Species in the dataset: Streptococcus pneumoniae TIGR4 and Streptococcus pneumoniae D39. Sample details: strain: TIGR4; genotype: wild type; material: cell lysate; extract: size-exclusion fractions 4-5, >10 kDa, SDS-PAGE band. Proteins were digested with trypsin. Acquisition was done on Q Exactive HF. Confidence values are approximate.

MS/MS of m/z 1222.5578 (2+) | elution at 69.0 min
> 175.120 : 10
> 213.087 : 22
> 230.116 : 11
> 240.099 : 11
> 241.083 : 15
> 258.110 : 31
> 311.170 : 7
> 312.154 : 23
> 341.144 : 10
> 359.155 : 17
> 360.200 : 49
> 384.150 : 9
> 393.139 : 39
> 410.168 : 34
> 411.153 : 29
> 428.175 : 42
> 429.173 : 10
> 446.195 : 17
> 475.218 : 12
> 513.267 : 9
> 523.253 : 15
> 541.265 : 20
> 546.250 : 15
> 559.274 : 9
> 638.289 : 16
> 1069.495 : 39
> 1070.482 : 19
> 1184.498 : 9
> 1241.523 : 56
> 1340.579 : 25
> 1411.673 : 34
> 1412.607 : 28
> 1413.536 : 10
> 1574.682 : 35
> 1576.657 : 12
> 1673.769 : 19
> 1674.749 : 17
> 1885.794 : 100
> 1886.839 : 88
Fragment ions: 1241.52: y11; 360.20: y3; 428.18: b4-18; 393.14: YDN internal; 1574.68: y14; 258.11: b2; 1340.58: y12; 312.15: PDV internal; 213.09: PD internal; 541.27: b5-18; 1673.77: y15; 446.20: b4; 359.16: b3; 638.29: y5; 241.08: b2-17; 475.22: y4; 240.10: b2-18; 230.12: a2; 341.14: b3-18; 175.12: y1; 1184.50: y10; 559.27: b5
First choice: QETSIPDVYAVGDC[+57.0215]ATVYDNAR (99%)
Elemental formula: C103H158N28O39S
Monoisotopic mass: 2443.0962 Da
Mass error: +2.0 ppm
Bonds covered: 13 of 21
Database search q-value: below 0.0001
Protein: NADH oxidase (nox, A0A0H2UQZ4)
Residues: 282-303
Stretches of unproven order: Q1-E2, P6-D7, Y9-A10, D13-V17, N20-A21